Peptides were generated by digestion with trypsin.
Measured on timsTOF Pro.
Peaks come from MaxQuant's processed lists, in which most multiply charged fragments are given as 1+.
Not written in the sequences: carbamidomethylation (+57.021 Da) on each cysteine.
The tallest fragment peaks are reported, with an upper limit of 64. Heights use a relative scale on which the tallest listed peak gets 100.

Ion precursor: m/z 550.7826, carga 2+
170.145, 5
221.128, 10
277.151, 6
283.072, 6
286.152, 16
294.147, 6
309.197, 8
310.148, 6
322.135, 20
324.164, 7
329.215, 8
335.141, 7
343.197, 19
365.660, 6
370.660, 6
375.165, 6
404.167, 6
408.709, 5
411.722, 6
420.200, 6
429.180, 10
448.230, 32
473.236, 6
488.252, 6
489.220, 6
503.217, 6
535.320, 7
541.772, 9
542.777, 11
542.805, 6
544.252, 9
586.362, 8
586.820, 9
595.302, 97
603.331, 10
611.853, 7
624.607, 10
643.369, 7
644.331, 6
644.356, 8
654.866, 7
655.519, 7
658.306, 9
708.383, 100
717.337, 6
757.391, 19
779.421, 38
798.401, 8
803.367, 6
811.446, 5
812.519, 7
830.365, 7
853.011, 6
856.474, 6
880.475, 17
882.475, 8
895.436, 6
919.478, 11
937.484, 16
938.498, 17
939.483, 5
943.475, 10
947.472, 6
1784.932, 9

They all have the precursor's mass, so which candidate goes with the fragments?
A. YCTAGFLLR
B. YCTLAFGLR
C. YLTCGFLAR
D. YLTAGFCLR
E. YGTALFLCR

E fits best.

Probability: 0.99
Peak identities:
- a3, 294.147
- b3, 322.135
- int. GTAL, 343.197
- b4-H2O, 375.165
- y3, 448.230
- b5-H2O, 488.252
- precursor-H2O²⁺, 541.772
- y4, 595.302
- y5, 708.383
- y6, 779.421
- y7, 880.475
- y8-H2O, 919.478
- y8, 937.484